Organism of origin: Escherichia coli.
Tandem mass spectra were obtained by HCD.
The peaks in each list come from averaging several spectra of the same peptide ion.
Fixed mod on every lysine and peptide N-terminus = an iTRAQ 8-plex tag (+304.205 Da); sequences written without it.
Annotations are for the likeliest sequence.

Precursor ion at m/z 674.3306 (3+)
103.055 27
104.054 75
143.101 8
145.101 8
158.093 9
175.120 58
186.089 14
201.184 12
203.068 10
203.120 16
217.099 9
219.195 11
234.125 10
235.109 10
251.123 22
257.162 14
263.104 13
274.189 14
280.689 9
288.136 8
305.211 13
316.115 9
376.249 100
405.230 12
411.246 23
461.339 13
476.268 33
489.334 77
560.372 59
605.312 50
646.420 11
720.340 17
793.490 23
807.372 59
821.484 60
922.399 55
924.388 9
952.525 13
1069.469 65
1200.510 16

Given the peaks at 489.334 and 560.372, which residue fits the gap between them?
Taking the difference yields 71.038, in agreement with alanine (A), residue mass 71.037.

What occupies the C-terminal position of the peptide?
Residue: arginine (R).

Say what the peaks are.
175.120 (y1 +R), 274.189 (y2 +V), 405.230 (y3 +M), 203.120 (y3²⁺), 476.268 (y4 +A), 605.312 (y5 +E), 720.340 (y6 +D), 807.372 (y7 +S), 922.399 (y8 +D), 1069.469 (y9 +F), 1200.510 (y10 +M), 376.249 (b1 +A), 489.334 (b2 +L), 560.372 (b3 +A), 821.484 (b5 +NF), 952.525 (b6 +M), 158.093 (y1-NH3), 257.162 (y2-NH3), 461.339 (a2), 793.490 (a5), 186.089 (AN internal), 203.068 (DS internal), 235.109 (FD-CO internal), 263.104 (FD internal), 316.115 (DEA internal), 104.054 (Imm-M), 305.211 (whole tag)

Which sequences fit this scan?
ALANFMFDSDEAMVR (0.99)

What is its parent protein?
Chaperone protein ClpB (clpB, P63284), residues 617 to 631.